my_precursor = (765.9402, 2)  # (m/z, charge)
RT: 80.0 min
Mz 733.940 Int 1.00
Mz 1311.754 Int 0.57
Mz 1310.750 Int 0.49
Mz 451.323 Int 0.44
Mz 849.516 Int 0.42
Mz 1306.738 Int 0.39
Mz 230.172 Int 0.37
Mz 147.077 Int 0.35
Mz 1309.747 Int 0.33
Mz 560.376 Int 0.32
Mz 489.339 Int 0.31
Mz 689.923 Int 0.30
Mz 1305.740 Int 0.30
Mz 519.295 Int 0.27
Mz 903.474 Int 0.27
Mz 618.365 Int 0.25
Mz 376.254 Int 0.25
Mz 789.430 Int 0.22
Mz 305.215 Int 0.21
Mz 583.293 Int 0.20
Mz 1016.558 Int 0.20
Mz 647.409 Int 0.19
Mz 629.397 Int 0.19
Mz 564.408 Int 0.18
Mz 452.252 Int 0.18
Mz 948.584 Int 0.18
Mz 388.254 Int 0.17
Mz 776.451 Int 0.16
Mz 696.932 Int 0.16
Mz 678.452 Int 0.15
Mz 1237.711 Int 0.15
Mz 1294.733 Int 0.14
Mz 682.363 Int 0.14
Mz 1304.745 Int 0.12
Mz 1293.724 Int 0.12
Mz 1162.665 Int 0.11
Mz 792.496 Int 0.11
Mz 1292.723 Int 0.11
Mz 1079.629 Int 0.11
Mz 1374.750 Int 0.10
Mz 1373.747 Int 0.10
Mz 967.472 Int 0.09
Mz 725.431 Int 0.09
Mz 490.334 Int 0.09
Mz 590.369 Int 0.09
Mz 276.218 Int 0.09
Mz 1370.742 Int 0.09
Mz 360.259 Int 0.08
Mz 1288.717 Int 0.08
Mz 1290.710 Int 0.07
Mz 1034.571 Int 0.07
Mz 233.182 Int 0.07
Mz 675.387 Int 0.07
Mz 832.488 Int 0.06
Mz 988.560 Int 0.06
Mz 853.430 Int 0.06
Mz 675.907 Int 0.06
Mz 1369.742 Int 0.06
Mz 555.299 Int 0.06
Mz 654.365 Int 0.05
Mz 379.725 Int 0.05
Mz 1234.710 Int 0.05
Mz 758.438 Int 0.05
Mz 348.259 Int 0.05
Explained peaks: 305.215 -> cleaved tag | 451.323 -> y1 | 452.252 -> b1 | 519.295 -> b2-CH4SO | 555.299 -> a2 | 564.408 -> y2 | 583.293 -> b2 | 618.365 -> b3-CH4SO | 654.365 -> a3 | 675.387 -> b4-CH4SO | 678.452 -> y3 | 682.363 -> b3 | 733.940 -> precursor-CH4SO²⁺ | 789.430 -> b5-CH4SO | 792.496 -> y4 | 832.488 -> y5-NH3 | 849.516 -> y5 | 853.430 -> b5 | 903.474 -> b6-CH4SO | 948.584 -> y6 | 967.472 -> b6 | 1016.558 -> b7-CH4SO | 1079.629 -> y7
Best candidate: [+304.2071]-M[+15.9949]MVGNNLK[+304.2071]
Match probability: 0.99
Mods: a TMTpro tag on the N-terminus, oxidation on M1 and a TMTpro tag on K8
Theoretical neutral mass: 1529.8555 Da
Share of listed intensity explained: 41%
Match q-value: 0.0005
Neutral mass: 1529.866 Da

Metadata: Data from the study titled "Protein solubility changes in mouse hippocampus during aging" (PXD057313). Sampled organism(s): Mus musculus. Conditions of this sample: run type: fraction series; material: hippocampus; fraction: 20. Digestion of the proteins employed trypsin. The instrument was Orbitrap Exploris 480, and the fragmentation method was HCD.